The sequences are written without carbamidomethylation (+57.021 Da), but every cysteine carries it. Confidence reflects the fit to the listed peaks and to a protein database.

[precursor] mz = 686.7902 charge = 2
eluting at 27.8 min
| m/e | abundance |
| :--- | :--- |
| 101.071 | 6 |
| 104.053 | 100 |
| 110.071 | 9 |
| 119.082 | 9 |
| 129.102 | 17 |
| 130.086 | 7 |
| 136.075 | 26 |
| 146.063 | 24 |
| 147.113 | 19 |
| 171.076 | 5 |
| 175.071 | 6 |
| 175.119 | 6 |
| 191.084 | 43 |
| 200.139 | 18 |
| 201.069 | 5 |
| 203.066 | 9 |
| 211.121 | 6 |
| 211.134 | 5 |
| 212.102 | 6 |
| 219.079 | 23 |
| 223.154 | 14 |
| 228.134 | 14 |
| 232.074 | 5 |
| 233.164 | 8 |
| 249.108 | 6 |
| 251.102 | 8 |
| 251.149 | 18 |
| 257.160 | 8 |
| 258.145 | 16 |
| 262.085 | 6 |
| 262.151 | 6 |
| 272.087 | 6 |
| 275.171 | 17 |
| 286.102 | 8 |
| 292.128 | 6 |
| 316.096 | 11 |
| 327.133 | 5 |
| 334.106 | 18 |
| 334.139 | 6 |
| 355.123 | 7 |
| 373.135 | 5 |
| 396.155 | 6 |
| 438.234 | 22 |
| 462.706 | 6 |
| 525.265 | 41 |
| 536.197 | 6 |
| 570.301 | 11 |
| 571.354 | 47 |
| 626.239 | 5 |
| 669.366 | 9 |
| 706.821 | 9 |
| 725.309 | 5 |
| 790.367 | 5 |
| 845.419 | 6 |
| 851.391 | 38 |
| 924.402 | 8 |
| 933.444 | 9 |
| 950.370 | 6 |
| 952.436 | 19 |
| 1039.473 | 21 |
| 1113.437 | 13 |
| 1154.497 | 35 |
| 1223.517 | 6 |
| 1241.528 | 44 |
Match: MSDSTYYSYQK - 99%
Modifications: none
Formula: C60H85N13O22S
Precursor error: +0.4 ppm
Share of listed intensity explained: 63%
Backbone bonds with an ion: 9 of 10
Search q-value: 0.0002
Protein: Coadhesin-like (LOC116298718, A0A6P8I726)
Residues: 285-295
Order not fixed by the main ion series: none
What each peak is: 147.11 = y1; 275.17 = y2; 438.23 = y3; 525.27 = y4; 851.39 = y6; 952.44 = y7; 1039.47 = y8; 1154.50 = y9; 1241.53 = y10; 219.08 = b2; 334.11 = b3; 129.10 = y1-H2O; 130.09 = y1-NH3; 257.16 = y2-H2O; 258.15 = y2-NH3; 1223.52 = y10-H2O; 201.07 = b2-H2O; 316.10 = b3-H2O; 191.08 = a2; 175.07 = internal SD-CO; 203.07 = internal SD; 251.10 = internal YS; 292.13 = internal YQ; 327.13 = internal YY; 101.07 = immonium Q; 104.05 = immonium M; 136.08 = immonium Y

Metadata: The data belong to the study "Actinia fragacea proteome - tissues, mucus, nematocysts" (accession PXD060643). Organism of origin: Actinia fragacea. Sample details: material: nematocysts; extract: SDT buffer protein extract, trypsin digest. Protease used: trypsin. Which instrument? Q Exactive HF.